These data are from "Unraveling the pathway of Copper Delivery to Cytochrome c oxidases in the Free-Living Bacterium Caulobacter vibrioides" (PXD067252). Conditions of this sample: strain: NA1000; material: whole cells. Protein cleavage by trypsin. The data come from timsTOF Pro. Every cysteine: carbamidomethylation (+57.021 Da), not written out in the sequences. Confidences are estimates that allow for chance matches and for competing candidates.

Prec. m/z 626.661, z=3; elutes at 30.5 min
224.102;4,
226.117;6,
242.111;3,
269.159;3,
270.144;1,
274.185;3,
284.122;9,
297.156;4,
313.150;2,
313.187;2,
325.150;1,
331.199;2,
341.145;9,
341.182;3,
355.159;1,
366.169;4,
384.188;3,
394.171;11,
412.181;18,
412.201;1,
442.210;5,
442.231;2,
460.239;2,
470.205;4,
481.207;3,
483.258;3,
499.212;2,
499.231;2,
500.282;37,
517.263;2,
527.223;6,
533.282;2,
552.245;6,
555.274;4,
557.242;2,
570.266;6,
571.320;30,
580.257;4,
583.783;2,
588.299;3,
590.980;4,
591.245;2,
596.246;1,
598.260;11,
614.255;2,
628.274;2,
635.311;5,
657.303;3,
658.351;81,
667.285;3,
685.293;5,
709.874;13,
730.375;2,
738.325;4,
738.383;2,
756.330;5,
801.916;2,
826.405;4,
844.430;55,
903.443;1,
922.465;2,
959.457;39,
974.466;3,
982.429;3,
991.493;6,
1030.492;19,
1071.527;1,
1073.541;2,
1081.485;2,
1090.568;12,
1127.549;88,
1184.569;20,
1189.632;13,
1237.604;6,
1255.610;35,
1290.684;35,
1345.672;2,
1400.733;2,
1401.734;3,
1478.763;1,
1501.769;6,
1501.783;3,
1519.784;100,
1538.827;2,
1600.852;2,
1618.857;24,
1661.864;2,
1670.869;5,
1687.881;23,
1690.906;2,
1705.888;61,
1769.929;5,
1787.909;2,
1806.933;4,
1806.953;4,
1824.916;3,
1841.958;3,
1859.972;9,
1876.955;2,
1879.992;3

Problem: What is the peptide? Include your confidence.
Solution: ATSVTQTVVAERPFTDR
Estimated confidence: confident, 99%
Next best: -

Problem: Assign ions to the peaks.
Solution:
- 635.311: y5
- 991.493: y8
- 1090.568: y9
- 1189.632: y10
- 1290.684: y11
- 709.874: y12 2+
- 1519.784: y13
- 1618.857: y14
- 1705.888: y15
- 1806.933: y16
- 460.239: b5
- 588.299: b6
- 974.466: y8-NH3
- 1073.541: y9-NH3
- 1400.733: y12-H2O
- 1501.769: y13-H2O
- 1600.852: y14-H2O
- 1687.881: y15-H2O
- 242.111: b3-H2O
- 341.182: b4-H2O
- 442.231: b5-H2O
- 1401.734: y12-H2O iso1

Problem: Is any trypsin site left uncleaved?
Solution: Zero missed sites.